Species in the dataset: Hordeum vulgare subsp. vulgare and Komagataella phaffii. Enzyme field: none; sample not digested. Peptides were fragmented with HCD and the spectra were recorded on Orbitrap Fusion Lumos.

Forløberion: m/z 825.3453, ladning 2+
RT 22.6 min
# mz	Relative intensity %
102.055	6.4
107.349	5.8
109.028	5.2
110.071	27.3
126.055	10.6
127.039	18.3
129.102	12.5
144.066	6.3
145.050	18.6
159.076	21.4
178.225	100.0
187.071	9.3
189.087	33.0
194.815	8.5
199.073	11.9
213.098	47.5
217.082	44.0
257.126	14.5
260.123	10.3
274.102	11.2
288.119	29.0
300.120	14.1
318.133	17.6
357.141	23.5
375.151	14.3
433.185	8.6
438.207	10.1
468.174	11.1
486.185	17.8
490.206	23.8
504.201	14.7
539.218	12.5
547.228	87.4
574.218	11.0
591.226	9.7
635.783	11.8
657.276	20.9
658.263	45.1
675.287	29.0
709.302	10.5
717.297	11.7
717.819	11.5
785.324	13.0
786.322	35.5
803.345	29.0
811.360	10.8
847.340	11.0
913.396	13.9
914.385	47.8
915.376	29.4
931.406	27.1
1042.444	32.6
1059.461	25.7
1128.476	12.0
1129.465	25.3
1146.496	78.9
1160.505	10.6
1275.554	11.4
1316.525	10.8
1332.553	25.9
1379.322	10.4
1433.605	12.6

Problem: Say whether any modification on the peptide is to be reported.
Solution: None.

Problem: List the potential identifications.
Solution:
#1 SETGESQQQQGGGYHG (confidence 99%)

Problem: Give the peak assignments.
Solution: 213.10 is y2 | 433.19 is y4 | 490.21 is y5 | 547.23 is y6 | 675.29 is y7 | 803.35 is y8 | 931.41 is y9 | 1059.46 is y10 | 1146.50 is y11 | 1275.55 is y12 | 1332.55 is y13 | 1433.61 is y14 | 217.08 is b2 | 318.13 is b3 | 375.15 is b4 | 504.20 is b5 | 591.23 is b6 | 847.34 is b8 | 658.26 is y7-NH3 | 786.32 is y8-NH3 | 914.39 is y9-NH3 | 1042.44 is y10-NH3 | 1128.48 is y11-H2O | 1129.47 is y11-NH3 | 199.07 is b2-H2O | 300.12 is b3-H2O | 357.14 is b4-H2O | 486.19 is b5-H2O | 189.09 is a2 | 159.08 is internal-TG | 187.07 is internal-GE | 257.13 is internal-QQ | 274.10 is internal-GES | 288.12 is internal-ETG | 102.06 is imm(E) | 110.07 is imm(H)

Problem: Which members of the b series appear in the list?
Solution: b2, b3, b4, b5, b6 and b8.

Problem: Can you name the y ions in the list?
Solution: y2, y4, y5, y6, y7, y8, y9, y10, y11, y12, y13 and y14.

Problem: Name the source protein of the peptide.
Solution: Predicted protein (F2EJF0, Hordeum vulgare), residues 139 to 154.

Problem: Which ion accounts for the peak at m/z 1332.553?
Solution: m/z 1332.553, ion y13, the last 13 residues (GESQQQQGGGYHG), charge 1+.